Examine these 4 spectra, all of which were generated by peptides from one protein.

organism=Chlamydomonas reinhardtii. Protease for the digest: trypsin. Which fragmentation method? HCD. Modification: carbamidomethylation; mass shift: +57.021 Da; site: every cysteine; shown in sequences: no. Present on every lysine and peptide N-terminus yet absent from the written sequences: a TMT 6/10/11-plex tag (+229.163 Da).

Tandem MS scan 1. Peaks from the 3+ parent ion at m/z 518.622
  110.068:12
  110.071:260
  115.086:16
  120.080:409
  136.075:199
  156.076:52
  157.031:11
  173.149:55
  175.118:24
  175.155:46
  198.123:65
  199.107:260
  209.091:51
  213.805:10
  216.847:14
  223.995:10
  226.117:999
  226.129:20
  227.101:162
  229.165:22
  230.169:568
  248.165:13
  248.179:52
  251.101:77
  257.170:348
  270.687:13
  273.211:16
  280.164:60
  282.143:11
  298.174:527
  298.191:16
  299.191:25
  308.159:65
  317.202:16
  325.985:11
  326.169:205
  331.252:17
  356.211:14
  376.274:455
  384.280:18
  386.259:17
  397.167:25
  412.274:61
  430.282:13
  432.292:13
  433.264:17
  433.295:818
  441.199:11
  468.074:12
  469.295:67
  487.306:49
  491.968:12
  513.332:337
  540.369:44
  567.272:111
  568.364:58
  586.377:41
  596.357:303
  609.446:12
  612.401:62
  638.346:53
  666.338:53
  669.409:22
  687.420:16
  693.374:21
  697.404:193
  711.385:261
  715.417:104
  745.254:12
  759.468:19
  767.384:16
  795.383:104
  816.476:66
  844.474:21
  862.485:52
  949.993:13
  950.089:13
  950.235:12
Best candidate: S(ph)LGVEFVHK
Estimated probability: 0.99
Not ruled out: -
Annotation:
m/z 110.071: imm(H)
m/z 120.080: imm(F)
m/z 230.169: cleaved tag
m/z 257.170: y2++
m/z 298.191: y3-NH3++
m/z 376.274: y1
m/z 397.167: b1
m/z 412.274: b2-H3PO4
m/z 469.295: b3-H3PO4
m/z 513.332: y2
m/z 567.272: b3
m/z 568.364: b4-H3PO4
m/z 612.401: y3
m/z 638.346: a4
m/z 666.338: b4
m/z 697.404: b5-H3PO4
m/z 759.468: y4
m/z 767.384: a5
m/z 795.383: b5
m/z 844.474: b6-H3PO4

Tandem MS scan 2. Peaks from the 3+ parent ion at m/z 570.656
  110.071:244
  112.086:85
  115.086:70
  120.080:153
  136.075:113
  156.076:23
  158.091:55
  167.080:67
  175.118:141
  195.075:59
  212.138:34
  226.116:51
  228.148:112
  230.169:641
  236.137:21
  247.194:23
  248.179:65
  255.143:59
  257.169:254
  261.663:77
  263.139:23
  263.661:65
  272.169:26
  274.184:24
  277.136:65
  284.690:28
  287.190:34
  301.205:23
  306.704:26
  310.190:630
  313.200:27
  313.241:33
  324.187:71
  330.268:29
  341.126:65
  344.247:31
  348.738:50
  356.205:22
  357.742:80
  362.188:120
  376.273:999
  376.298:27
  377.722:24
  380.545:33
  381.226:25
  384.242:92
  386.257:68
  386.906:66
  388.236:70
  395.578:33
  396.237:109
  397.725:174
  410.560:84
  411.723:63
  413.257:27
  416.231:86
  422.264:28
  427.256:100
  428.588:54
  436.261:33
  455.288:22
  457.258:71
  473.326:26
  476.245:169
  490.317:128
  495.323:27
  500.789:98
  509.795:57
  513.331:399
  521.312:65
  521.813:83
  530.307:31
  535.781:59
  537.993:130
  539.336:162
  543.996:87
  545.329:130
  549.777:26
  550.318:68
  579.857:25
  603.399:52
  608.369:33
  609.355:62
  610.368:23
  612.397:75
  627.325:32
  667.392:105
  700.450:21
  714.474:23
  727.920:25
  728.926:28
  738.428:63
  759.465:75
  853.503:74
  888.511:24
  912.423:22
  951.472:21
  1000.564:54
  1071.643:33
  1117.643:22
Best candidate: RS(ph)LGVEFVHK
Estimated probability: 0.99
Not ruled out: -
Annotation:
m/z 110.071: imm(H)
m/z 112.086: imm(R-NH3)
m/z 120.080: imm(F)
m/z 228.148: b2-H3PO4++
m/z 230.169: cleaved tag
m/z 257.169: y2++
m/z 277.136: b2++
m/z 284.690: b3-H3PO4++
m/z 306.704: y3++
m/z 313.200: b4-H3PO4++
m/z 362.188: b4++
m/z 376.273: y1
m/z 411.723: b5++
m/z 427.256: b6-H3PO4++
m/z 455.288: b2-H3PO4
m/z 476.245: b6++
m/z 495.323: y2-H2O
m/z 500.789: b7-H3PO4++
m/z 513.331: y2
m/z 537.993: precursor-H3PO4+++
m/z 549.777: b7++
m/z 550.318: b8-H3PO4++
m/z 612.397: y3
m/z 759.465: y4
m/z 853.503: b6-H3PO4
m/z 888.511: y5
m/z 951.472: b6
m/z 1000.564: b7-H3PO4

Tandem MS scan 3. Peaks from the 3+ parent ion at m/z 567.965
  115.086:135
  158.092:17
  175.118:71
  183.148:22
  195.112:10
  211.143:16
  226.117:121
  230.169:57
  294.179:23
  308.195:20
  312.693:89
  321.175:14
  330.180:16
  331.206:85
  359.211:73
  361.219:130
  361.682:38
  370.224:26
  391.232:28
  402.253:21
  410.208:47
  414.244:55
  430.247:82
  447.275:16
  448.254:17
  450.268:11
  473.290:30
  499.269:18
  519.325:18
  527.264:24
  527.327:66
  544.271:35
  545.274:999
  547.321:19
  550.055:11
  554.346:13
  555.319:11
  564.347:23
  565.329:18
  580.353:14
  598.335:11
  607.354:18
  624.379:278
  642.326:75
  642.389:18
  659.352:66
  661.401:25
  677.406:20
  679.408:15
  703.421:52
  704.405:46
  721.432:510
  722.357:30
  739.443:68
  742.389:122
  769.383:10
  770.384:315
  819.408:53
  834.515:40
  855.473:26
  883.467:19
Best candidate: EADPQLPPLT(ph)GVR
Estimated probability: 0.99
Not ruled out: -
Annotation:
m/z 158.092: y1-NH3
m/z 175.118: y1
m/z 183.148: internal-LP-CO
m/z 195.112: internal-PP
m/z 211.143: internal-LP
m/z 226.117: internal-PQ
m/z 230.169: cleaved tag
m/z 308.195: internal-LPP
m/z 312.693: y6-H3PO4++
m/z 331.206: y3
m/z 359.211: b1
m/z 361.219: y7-H3PO4++
m/z 361.682: y6++
m/z 402.253: a2
m/z 410.208: y7++
m/z 414.244: y4-H3PO4
m/z 430.247: b2
m/z 527.264: b3-H2O
m/z 527.327: y5-H3PO4
m/z 545.274: b3
m/z 624.379: y6-H3PO4
m/z 642.326: b4
m/z 721.432: y7-H3PO4
m/z 722.357: y6
m/z 742.389: a5
m/z 770.384: b5
m/z 819.408: y7
m/z 834.515: y8-H3PO4
m/z 855.473: a6
m/z 883.467: b6

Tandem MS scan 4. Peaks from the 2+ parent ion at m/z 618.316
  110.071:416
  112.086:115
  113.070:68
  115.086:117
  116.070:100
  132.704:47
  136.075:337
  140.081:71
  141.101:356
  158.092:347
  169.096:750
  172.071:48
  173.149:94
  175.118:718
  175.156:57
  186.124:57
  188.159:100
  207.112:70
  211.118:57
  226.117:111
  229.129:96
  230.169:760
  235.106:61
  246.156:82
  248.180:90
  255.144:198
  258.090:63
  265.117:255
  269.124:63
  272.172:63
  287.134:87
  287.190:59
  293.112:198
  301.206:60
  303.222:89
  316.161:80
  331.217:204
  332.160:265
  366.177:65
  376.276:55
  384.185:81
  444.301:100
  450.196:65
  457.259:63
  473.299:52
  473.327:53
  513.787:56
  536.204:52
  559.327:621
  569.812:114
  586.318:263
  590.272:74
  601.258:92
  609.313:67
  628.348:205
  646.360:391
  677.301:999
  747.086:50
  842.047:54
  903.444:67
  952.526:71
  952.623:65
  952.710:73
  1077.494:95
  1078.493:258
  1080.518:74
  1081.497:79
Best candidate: TLDSPCSAR
Estimated probability: 0.99
Not ruled out: -
Annotation:
m/z 112.086: imm(R-NH3)
m/z 158.092: y1-NH3
m/z 175.118: y1
m/z 229.129: y2-NH3
m/z 230.169: cleaved tag
m/z 246.156: y2
m/z 303.222: a1
m/z 316.161: y3-NH3
m/z 331.217: b1
m/z 444.301: b2
m/z 559.327: b3
m/z 590.272: y5
m/z 609.313: precursor-H2O++
m/z 628.348: b4-H2O
m/z 646.360: b4
m/z 677.301: y6
m/z 903.444: b6

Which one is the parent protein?
Uncharacterized protein (CHLRE_12g545850v5, A8IY81).

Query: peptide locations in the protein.
EADPQLPPLTGVR (250-262), RSLGVEFVHK (274-283), SLGVEFVHK (275-283), TLDSPCSAR (296-304).

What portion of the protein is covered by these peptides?
Sequence coverage is 8% (32 of 391 residues).